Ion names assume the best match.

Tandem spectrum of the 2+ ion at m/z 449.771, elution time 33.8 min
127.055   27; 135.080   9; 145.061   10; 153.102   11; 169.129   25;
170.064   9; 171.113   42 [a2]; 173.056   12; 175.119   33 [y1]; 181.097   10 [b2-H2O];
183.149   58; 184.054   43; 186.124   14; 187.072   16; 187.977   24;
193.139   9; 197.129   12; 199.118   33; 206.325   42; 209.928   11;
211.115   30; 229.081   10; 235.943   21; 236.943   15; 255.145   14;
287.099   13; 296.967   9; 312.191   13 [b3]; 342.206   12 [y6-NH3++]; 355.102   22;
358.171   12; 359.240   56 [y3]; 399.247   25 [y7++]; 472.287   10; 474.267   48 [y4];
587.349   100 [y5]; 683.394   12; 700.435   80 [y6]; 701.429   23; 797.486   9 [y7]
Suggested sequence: TPLLDIAR [99%]
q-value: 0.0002 | Species: Pyrococcus furiosus | Residues the ladder does not order: I6-A7

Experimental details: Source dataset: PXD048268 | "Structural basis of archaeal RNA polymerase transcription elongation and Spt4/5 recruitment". The specimen is from Pyrococcus furiosus. The protein sample was treated with trypsin for digestion. Data acquired on Q Exactive HF.